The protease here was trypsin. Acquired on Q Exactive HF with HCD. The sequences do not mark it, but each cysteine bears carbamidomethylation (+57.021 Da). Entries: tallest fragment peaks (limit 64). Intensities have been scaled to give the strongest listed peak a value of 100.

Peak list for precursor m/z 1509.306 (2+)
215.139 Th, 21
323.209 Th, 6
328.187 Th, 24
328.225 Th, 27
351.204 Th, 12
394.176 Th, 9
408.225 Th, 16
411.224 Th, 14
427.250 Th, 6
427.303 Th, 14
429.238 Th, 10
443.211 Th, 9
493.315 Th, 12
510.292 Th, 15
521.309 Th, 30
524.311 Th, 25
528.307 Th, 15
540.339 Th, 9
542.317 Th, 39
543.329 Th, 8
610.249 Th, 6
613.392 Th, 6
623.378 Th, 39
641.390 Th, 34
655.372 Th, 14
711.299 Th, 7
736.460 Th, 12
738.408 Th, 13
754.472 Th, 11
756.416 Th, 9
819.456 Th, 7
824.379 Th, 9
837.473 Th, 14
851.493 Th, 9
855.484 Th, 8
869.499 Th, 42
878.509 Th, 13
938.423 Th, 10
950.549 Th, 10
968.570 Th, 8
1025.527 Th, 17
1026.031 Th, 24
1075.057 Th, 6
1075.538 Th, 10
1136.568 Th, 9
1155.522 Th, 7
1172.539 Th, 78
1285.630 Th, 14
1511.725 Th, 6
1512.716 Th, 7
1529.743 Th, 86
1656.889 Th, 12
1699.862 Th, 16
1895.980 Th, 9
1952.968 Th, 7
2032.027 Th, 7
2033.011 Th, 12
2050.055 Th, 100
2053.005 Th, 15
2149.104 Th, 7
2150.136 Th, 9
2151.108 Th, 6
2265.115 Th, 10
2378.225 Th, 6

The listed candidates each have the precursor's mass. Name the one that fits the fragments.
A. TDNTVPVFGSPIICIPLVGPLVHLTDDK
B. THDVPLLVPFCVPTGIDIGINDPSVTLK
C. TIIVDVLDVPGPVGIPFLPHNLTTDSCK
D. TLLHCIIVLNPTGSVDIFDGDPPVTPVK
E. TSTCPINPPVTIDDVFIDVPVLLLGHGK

TIIVDVLDVPGPVGIPFLPHNLTTDSCK, choice C.

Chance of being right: 0.99
Fragment matches:
ion	m/z
b2	215.139
internal IVD	328.187
b3	328.225
internal VPGP	351.204
y3	394.176
internal PGPVG	408.225
internal DVLD	443.211
internal PGPVGI	521.309
b5-18	524.311
b5	542.317
y5	610.249
a6	613.392
b6-18	623.378
b6	641.390
y6	711.299
b7-18	736.460
b7	754.472
y7	824.379
b8-18	851.493
b8	869.499
y8	938.423
b9-18	950.549
b9	968.570
y19^2	1025.527
y19^2 iso1	1026.031
y20^2	1075.057
y10-17	1155.522
y10	1172.539
y11	1285.630
y13-18	1511.725
y13-17	1512.716
y13	1529.743
y15	1699.862
y17	1895.980
y18	1952.968
y19-18	2032.027
y19-17	2033.011
y19	2050.055
y20	2149.104